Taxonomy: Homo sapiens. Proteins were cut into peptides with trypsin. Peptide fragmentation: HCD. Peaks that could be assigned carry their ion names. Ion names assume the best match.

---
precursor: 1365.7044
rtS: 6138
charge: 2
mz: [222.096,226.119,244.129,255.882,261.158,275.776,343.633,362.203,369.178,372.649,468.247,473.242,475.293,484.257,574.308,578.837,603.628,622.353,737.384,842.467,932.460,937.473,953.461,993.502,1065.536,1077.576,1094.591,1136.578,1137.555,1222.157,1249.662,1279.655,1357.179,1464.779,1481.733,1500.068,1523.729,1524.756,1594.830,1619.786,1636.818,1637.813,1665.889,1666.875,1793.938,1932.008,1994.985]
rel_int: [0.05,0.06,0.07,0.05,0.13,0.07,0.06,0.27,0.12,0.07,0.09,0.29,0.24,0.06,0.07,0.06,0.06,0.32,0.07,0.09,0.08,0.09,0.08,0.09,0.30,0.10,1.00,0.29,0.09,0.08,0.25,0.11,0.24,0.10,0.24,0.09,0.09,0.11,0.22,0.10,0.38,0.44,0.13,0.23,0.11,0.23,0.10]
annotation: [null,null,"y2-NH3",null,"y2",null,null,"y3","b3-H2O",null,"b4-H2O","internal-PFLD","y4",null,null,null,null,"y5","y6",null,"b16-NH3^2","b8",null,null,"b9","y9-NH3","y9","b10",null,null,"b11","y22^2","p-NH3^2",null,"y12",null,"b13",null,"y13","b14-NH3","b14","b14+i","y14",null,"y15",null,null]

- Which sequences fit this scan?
  [Carbamyl]-EITVSNIHQAIC[Carbamidomethyl]NIPFLDFLTNK
Probability: 99%
Other candidates: none found

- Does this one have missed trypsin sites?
  No.

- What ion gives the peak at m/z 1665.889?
  At m/z 1665.889: y14, corresponding to the last 14 residues (AICNIPFLDFLTNK), charge 1+.

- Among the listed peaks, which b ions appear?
  b8, b9, b10, b11, b13 and b14.